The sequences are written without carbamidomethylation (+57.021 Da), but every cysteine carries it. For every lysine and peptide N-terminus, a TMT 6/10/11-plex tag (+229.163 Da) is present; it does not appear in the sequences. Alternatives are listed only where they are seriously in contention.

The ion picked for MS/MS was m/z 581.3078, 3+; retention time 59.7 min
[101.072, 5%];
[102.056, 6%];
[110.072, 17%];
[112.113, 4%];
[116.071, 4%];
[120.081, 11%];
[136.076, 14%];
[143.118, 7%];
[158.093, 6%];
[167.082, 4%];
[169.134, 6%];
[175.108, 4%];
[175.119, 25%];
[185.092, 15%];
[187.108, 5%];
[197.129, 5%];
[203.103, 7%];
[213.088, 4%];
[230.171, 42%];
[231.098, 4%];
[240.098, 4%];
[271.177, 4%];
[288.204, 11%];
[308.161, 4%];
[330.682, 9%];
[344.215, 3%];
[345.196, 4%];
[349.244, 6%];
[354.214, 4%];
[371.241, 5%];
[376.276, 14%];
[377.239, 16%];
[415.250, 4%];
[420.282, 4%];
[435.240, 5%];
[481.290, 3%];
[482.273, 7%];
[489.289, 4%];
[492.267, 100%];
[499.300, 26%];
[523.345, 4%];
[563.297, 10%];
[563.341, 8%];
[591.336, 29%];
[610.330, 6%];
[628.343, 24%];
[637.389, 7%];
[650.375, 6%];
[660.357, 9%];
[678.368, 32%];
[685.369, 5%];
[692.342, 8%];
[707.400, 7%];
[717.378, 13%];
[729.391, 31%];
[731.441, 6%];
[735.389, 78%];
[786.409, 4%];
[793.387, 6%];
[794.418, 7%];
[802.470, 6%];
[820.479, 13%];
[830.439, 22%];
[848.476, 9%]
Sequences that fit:
  FDVSGLTTEQM(ox)LR, probability 0.99
PTMs: oxidation on M11
Elemental formula: C72[13C]4H125N18[15N]O25S
Monoisotopic mass: 1740.8919 Da
Precursor mass error: +5.5 ppm
Matched intensity: 77%
Cleavages seen: 12 of 12
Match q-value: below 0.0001
From protein: Exopolyphosphatase PRUNE1 (Prune1, Q8BIW1)
Neutral mass: 1740.902 Da
Order not shown by the fragments: none
Annotation: 101.072 is imm(Q), 102.056 is imm(E), 120.081 is imm(F), 158.093 is y1-NH3, 175.108 is int. TT-CO, 175.119 is y1, 185.092 is int. TT-H2O, 187.108 is int. VS, 203.103 is int. TT, 213.088 is int. TE-H2O, 230.171 is tag ion, 231.098 is int. TE, 271.177 is y2-NH3, 288.204 is y2, 349.244 is a1, 371.241 is y3-CH4SO, 377.239 is b1, 435.240 is y3, 492.267 is b2, 499.300 is y4-CH4SO, 563.297 is y4, 563.341 is a3, 591.336 is b3, 628.343 is y5-CH4SO, 650.375 is a4, 660.357 is b4-H2O, 678.368 is b4, 692.342 is y5, 717.378 is b5-H2O, 729.391 is y6-CH4SO, 735.389 is b5, 793.387 is y6, 820.479 is a6, 830.439 is y7-CH4SO, 848.476 is b6

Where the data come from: Sample: Mus musculus. The sample: material: skeletal muscle. Proteolytic enzyme: trypsin. These spectra were measured on Q Exactive HF.